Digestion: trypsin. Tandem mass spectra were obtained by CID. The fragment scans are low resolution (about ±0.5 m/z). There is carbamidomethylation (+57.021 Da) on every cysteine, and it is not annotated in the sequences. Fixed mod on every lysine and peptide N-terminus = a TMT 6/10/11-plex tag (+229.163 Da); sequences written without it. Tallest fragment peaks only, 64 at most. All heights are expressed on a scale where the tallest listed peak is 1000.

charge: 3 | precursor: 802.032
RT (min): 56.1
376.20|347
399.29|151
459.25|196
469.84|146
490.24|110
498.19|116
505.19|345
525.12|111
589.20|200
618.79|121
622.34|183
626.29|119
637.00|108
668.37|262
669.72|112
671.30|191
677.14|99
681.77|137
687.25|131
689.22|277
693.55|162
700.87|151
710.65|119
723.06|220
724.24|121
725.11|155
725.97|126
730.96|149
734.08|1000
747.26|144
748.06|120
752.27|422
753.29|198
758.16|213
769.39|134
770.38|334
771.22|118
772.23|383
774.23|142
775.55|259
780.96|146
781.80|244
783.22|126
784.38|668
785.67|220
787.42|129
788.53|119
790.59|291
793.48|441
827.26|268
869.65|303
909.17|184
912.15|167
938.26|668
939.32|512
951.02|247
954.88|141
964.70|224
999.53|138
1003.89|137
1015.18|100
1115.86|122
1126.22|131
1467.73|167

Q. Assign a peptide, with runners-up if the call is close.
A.
1. CAQYWPDQGCWTYGNIR (confidence 99%)

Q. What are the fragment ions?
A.
459.25: y4
622.34: y5 +Y
734.08: y12^2
827.26: y13^2 +W
589.20: b3 +CAQ
752.27: b4 +Y
938.26: b5 +W
668.37: b9^2
1115.86: b16^2
753.29: b4+i
939.32: b5+i

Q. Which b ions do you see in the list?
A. b3, b4, b5, b9 and b16.

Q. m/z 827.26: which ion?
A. mz=827.26; ion=y13^2; description=the last 13 residues (WPDQGCWTYGNIR), charge 2+